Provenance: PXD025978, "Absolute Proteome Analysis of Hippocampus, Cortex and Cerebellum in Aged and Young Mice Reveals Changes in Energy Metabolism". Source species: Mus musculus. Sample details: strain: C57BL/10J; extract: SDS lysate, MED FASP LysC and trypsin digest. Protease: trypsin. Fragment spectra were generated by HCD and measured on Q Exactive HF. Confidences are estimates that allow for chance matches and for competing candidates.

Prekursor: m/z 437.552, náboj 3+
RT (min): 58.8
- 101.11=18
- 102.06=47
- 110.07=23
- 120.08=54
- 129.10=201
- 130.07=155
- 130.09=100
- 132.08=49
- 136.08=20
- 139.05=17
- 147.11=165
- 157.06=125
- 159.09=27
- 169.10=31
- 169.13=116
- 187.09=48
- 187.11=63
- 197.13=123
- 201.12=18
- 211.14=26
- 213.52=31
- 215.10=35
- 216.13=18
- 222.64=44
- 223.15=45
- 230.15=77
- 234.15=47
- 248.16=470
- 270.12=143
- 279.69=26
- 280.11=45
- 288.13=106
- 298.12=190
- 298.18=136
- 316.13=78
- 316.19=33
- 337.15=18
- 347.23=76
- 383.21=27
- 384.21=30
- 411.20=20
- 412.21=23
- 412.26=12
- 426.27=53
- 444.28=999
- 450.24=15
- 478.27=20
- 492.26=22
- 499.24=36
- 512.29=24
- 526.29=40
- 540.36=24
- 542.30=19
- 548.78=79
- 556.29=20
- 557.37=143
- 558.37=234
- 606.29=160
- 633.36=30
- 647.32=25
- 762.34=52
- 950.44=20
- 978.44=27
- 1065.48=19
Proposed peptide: VDVFREDLCSK - 99%
PTMs: none
Monoisotopic mass: 1309.6336 Da
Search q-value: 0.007
Protein match: Proteasome activator complex subunit 1 (Psme1, P97371)
Position in protein: 14-24
Observed mass: 1309.634 Da
Marked peaks:
129.10: y1-H2O
147.11: y1
606.29: y10++
130.09: y1-NH3
548.78: y9++
187.11: a2
120.08: imm(F)
234.15: y2
102.06: imm(E)
499.24: y8++
215.10: b2
101.11: imm(K)
337.15: y3
216.13: y2-H2O
450.24: y4